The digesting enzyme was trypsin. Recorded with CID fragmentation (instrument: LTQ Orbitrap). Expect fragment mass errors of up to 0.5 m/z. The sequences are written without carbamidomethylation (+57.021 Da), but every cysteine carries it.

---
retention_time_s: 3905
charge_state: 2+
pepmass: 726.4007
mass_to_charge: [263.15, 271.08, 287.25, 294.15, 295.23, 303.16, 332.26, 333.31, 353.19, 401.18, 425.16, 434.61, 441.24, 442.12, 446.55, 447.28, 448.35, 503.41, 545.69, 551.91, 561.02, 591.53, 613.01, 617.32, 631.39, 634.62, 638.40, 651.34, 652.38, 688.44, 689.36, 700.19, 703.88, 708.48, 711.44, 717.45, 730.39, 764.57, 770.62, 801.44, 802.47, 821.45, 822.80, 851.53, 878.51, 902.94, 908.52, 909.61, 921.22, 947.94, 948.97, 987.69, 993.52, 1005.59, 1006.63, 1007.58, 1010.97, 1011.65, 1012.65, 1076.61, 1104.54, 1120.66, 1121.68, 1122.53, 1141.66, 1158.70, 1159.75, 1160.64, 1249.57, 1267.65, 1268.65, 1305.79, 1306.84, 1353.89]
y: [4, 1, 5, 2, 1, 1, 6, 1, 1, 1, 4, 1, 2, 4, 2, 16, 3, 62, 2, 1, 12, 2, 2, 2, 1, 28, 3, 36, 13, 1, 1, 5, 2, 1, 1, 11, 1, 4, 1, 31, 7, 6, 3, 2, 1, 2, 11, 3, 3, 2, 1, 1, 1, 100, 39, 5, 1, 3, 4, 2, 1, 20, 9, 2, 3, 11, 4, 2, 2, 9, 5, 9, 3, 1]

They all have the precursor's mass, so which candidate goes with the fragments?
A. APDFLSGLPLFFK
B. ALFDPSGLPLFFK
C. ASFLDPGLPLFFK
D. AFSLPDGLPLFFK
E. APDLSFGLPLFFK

(B)
Ion matches (b and y): 12 for A, 20 for B, 11 for C, 12 for D and 11 for E.

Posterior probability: 0.99
Peak labels: 441.24: y3, 651.34: y5, 764.57: y6, 821.45: y7, 908.52: y8, 1005.59: y9, 503.41: y9++, 1120.66: y10, 561.02: y10++, 1267.65: y11, 634.62: y11++, 332.26: b3, 447.28: b4, 801.44: b8, 1011.65: b10, 1158.70: b11, 1305.79: b12, 1141.66: b11-NH3, 717.45: p-H2O++, 448.35: b4 isotope, 652.38: y5 isotope, 802.47: b8 isotope, 909.61: y8 isotope, 1006.63: y9 isotope, 1121.68: y10 isotope, 1159.75: b11 isotope, 1268.65: y11 isotope, 1306.84: b12 isotope